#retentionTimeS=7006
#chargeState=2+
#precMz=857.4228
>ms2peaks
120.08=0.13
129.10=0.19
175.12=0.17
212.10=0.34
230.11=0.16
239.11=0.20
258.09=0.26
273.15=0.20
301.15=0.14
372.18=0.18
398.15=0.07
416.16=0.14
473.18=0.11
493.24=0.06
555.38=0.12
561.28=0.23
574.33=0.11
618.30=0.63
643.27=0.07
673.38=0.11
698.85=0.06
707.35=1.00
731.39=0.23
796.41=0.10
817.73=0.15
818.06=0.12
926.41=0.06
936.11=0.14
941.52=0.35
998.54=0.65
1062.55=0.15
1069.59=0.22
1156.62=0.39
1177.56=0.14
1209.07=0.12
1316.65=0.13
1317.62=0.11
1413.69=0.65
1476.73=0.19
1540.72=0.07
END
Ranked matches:
1. ATGAPC(+57.02)SAGPLLGPSMAR, probability 99%
Chemical formula: C71H120N22O23S2
Calculated monoisotopic mass: 1712.8338 Da
Error: -1.6 ppm
Explained intensity: 70%
From protein: Host cell factor 1 (HCFC1, P51610)
Protein's organism: Homo sapiens
Measured neutral mass: 1712.831 Da
Marked peaks: 175.12 y1, 561.28 y5, 618.30 y6, 731.39 y7, 941.52 y9, 998.54 y10, 1069.59 y11, 1156.62 y12, 1316.65 y13, 1413.69 y14, 707.35 y14++, 230.11 b3, 301.15 b4, 698.85 y14-NH3++, 212.10 b3-H2O, 273.15 a4, 258.09 internal-PC(+57.02), 416.16 internal-APC(+57.02)S, 473.18 internal-PC(+57.02)SAG

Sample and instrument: Origin (species): Homo sapiens. Note that fragmentation was by HCD.